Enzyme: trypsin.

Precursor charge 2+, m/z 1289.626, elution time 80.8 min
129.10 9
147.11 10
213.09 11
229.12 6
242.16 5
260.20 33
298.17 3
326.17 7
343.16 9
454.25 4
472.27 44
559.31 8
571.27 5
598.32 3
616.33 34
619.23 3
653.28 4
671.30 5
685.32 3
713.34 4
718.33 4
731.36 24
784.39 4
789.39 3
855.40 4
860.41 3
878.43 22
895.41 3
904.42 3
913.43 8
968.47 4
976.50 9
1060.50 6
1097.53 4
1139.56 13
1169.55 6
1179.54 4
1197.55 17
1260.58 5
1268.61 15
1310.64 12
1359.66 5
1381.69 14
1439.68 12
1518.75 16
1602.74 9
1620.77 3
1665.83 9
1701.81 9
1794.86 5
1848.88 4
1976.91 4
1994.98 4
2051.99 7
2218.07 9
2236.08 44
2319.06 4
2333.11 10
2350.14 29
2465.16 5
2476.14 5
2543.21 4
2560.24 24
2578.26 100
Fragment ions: 129.10 [y1-H2O] | 147.11 [y1] | 213.09 [int PD] | 229.12 [b2] | 260.20 [y2] | 326.17 [int PDI] | 343.16 [b3] | 472.27 [y4] | 559.31 [y5] | 571.27 [int PSGSLE] | 598.32 [y6-H2O] | 616.33 [y6] | 653.28 [b7-H2O] | 671.30 [b7] | 713.34 [y7-NH3] | 784.39 [b8] | 860.41 [y8-NH3] | 895.41 [b9-H2O] | 913.43 [b9] | 976.50 [y9] | 1060.50 [b10] | 1139.56 [y10] | 1179.54 [b11-H2O] | 1197.55 [b11] | 1268.61 [y11] | 1310.64 [b12] | 1381.69 [y12] | 1439.68 [b13] | 1518.75 [y13] | 1602.74 [b14] | 1665.83 [y14] | 1701.81 [b15] | 1794.86 [y15] | 1848.88 [b16] | 1994.98 [y17] | 2051.99 [y18] | 2218.07 [y20-H2O] | 2236.08 [y20] | 2319.06 [b21] | 2333.11 [y21-NH3] | 2350.14 [y21] | 2465.16 [y22] | 2578.26 [prec]
First choice: LDNPSGSLEFHLEYVFNGSPDIK [99%]
Elemental formula: C117H172N28O38
Bond coverage: 20 of 22
Observed mass: 2577.237 Da